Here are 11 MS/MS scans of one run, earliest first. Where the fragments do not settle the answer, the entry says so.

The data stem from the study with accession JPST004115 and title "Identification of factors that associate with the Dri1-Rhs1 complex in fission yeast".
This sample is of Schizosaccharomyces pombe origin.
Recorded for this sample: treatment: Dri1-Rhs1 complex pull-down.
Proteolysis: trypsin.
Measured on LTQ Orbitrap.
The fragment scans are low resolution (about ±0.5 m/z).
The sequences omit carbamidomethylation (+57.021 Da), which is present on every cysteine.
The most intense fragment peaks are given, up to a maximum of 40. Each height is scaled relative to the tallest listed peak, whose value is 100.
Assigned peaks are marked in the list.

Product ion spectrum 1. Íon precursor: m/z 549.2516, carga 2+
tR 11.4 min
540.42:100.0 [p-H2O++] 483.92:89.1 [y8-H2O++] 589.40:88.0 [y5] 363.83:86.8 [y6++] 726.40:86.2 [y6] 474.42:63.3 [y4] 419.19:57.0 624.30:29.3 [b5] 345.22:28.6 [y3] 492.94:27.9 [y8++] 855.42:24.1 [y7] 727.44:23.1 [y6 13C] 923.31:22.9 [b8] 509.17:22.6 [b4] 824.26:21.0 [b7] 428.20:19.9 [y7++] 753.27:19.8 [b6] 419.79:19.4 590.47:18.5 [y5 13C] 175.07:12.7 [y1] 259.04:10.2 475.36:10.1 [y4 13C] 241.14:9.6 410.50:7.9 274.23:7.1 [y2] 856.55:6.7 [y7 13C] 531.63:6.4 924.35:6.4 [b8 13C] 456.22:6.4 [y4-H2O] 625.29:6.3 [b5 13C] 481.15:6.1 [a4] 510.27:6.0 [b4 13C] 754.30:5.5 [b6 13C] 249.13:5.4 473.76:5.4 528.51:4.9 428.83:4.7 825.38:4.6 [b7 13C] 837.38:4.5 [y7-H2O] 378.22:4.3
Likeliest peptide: [Acetyl]-AEEHDEAVR - 99%
Modifications: acetylation on the N-terminus; Share of listed intensity explained: 86%; Precursor neutral mass: 1096.489 Da

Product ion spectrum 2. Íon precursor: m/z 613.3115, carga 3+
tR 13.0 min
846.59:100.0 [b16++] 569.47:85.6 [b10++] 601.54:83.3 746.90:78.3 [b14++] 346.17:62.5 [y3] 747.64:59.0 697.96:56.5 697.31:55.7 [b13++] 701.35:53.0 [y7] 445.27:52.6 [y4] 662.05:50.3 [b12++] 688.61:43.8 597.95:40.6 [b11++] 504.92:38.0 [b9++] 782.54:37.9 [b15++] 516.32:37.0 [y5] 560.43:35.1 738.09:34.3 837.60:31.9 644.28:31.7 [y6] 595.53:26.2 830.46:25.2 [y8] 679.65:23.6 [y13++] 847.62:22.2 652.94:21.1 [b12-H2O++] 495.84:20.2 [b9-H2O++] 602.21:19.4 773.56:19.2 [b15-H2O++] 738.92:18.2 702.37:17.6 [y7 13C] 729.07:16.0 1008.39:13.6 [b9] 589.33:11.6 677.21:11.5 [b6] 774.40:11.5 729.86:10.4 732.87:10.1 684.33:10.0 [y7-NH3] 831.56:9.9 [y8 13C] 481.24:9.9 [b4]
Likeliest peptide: TNQHPVTTEEGQAVAQK - 99%
Modifications: none; Share of listed intensity explained: 65%; Precursor neutral mass: 1836.913 Da

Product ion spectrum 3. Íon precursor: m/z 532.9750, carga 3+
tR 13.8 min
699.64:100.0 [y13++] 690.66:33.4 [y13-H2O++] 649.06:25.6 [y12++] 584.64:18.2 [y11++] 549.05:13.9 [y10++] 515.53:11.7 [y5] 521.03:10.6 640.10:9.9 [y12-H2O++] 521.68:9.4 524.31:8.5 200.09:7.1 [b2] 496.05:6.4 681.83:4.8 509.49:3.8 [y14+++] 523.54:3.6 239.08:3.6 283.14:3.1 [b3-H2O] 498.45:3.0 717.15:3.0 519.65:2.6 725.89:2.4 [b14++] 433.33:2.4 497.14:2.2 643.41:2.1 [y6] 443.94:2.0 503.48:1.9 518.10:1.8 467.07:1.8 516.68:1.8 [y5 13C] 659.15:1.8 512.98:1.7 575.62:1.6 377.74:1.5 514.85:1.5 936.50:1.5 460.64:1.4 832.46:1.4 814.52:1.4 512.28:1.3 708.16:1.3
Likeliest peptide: AKTEAPLNEKPATVK - 99%
Modifications: none; Share of listed intensity explained: 74%; Precursor neutral mass: 1595.903 Da

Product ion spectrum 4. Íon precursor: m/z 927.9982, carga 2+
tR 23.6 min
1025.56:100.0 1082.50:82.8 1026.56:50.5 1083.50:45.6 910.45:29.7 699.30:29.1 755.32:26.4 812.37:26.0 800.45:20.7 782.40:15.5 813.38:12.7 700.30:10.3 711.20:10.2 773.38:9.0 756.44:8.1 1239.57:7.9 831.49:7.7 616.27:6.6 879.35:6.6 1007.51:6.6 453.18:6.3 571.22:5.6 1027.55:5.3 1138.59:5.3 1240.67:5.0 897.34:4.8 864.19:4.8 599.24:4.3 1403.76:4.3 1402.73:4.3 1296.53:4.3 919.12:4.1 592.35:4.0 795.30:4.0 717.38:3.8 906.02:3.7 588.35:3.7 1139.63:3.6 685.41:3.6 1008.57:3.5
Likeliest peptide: no reliable match
Precursor neutral mass: 1853.982 Da

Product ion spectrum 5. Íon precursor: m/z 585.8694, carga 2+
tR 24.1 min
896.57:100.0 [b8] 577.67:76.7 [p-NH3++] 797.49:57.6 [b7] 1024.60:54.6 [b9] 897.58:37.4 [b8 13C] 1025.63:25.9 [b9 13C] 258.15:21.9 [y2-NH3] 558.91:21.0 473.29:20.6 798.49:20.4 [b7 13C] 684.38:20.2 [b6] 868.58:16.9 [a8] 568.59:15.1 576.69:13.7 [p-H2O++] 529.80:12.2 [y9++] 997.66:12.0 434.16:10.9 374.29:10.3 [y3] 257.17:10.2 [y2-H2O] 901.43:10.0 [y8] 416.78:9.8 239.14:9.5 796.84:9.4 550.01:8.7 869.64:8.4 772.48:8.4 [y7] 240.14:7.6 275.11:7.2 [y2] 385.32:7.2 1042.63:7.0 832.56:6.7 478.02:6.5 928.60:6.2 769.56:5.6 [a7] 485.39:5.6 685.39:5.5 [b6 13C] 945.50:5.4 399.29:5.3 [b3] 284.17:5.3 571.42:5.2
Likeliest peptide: IRELTALVQK - 99%
Modifications: none; Share of listed intensity explained: 73%; Precursor neutral mass: 1169.724 Da

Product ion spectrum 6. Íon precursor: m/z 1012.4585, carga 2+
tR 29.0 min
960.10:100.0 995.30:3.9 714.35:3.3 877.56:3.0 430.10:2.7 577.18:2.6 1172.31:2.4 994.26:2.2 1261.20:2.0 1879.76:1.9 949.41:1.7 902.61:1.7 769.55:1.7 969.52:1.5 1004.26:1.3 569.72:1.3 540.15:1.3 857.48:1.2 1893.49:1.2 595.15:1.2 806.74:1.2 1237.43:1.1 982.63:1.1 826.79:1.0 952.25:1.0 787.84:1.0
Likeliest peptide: no peptide assigned
Precursor neutral mass: 2022.902 Da

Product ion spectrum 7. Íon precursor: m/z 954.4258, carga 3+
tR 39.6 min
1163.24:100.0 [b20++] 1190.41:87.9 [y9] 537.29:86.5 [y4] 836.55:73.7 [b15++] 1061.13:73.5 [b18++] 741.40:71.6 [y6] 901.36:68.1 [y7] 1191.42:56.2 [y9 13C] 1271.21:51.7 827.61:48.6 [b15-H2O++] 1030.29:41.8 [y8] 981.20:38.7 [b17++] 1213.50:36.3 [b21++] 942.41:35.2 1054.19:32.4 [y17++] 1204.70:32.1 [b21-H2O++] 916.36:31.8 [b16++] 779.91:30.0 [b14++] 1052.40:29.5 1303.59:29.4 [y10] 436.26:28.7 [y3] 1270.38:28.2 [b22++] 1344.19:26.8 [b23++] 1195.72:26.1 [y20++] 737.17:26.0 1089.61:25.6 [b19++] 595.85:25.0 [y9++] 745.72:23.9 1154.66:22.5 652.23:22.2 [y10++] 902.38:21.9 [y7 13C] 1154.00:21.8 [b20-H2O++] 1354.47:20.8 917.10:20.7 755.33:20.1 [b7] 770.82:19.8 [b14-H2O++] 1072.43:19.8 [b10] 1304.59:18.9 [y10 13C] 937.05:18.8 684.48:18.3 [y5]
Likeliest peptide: EVSRPSVTTDQGDWLCECGFTNFR - 99%
Modifications: only the fixed ones; Share of listed intensity explained: 84%; Precursor neutral mass: 2860.256 Da

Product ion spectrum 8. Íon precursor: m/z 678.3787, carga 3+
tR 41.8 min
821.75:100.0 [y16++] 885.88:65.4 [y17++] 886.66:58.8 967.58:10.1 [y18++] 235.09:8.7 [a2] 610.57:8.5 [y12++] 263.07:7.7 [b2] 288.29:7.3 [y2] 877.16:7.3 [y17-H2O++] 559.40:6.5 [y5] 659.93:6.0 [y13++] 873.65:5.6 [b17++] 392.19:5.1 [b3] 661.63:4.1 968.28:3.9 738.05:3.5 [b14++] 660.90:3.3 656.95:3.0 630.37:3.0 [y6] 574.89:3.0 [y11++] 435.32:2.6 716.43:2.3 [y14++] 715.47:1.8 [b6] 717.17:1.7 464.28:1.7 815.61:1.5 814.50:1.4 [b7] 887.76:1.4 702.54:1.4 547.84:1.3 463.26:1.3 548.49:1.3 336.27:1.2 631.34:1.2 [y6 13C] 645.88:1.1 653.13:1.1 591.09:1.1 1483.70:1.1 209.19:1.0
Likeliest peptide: VYEPILVAGADKFAGVDIR - 99%
Modifications: none; Share of listed intensity explained: 73%; Precursor neutral mass: 2032.114 Da

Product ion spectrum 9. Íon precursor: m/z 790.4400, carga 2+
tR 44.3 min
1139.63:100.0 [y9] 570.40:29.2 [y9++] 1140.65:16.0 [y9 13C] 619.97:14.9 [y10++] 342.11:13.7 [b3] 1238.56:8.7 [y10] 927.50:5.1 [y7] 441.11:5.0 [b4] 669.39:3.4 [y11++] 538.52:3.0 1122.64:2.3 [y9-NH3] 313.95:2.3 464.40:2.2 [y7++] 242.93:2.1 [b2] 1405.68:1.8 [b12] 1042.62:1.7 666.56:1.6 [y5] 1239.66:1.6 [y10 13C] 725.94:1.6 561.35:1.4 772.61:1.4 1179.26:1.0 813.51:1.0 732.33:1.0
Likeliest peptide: [Acetyl]-SLVVPDNFQHILR - 99%
Modifications: acetylation on the N-terminus; Share of listed intensity explained: 93%; Precursor neutral mass: 1578.865 Da

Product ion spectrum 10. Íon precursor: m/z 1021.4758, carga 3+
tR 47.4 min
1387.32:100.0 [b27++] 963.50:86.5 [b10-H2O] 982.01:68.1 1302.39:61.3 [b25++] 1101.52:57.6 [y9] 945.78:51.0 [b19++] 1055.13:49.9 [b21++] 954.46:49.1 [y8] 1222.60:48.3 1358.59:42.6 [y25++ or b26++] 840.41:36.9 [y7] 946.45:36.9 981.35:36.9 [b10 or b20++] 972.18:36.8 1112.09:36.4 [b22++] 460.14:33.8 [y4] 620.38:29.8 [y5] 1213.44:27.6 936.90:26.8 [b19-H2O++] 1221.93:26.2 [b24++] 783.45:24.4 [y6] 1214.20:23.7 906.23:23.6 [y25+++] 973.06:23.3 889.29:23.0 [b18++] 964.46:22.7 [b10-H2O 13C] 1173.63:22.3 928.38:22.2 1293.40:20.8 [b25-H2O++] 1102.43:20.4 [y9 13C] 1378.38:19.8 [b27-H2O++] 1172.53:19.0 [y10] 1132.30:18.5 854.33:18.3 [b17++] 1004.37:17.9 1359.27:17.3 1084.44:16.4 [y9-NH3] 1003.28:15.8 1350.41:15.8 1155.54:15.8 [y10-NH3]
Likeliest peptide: STGTGFVLFASHEDAADALAFNGYCLGDR - 90%
Modifications: only the fixed ones; Share of listed intensity explained: 71%; Precursor neutral mass: 3061.406 Da

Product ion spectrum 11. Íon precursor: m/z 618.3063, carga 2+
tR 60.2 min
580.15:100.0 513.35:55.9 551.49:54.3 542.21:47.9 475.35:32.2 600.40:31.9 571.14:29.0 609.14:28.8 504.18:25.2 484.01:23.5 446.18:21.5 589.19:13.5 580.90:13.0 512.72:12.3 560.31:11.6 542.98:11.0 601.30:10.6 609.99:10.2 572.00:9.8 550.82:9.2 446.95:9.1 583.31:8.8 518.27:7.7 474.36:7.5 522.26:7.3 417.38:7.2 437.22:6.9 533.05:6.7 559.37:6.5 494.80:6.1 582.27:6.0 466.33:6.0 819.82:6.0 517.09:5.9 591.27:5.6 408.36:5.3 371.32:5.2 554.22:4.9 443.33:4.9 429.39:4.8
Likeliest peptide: no confident match
Precursor neutral mass: 1234.598 Da